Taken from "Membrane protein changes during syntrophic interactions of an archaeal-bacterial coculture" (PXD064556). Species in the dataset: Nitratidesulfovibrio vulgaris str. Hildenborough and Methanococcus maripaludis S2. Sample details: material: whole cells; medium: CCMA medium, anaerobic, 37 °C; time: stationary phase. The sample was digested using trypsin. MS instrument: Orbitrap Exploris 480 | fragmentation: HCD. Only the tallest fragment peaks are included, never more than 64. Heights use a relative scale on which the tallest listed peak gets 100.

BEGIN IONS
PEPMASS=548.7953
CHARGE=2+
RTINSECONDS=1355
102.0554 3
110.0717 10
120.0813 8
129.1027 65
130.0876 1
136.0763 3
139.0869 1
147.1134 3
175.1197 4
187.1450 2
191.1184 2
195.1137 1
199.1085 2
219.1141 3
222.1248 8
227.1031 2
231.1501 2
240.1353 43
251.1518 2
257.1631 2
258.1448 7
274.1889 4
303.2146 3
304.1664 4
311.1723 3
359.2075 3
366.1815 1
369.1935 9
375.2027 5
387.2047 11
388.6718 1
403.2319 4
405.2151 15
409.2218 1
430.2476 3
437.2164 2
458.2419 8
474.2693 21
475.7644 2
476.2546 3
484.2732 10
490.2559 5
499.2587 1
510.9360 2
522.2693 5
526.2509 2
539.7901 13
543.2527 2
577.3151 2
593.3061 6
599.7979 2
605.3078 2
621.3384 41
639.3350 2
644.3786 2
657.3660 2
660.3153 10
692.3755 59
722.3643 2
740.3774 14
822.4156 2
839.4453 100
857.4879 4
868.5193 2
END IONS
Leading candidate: EKFAFAERV
ID confidence: secure, 99%
Close rivals: n/a
Mods: none
Monoisotopic mass: 1095.5713 Da
Cleavages seen: 8 of 8
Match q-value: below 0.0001
Organism: Methanococcus maripaludis
Observed mass: 1095.576 Da
Residues the ladder does not order: none
Annotated peaks: y2 = 274.1889; y3 = 403.2319; y4 = 474.2693; y5 = 621.3384; y5^2+ = 311.1723; y6 = 692.3755; y7 = 839.4453; y8^2+ = 484.2732; b2 = 258.1448; b3 = 405.2151; b4 = 476.2546; b8^2+ = 490.2559; y2-NH3 = 257.1631; y7-NH3 = 822.4156; y8-NH3^2+ = 475.7644; b2-H2O = 240.1353; b3-H2O = 387.2047; b4-H2O = 458.2419; b5-H2O = 605.3078; a1 = 102.0554; precursor-H2O^2+ = 539.7901; internal-FA-CO = 191.1184; internal-FA = 219.1141; internal-FAF = 366.1815; immonium F = 120.0813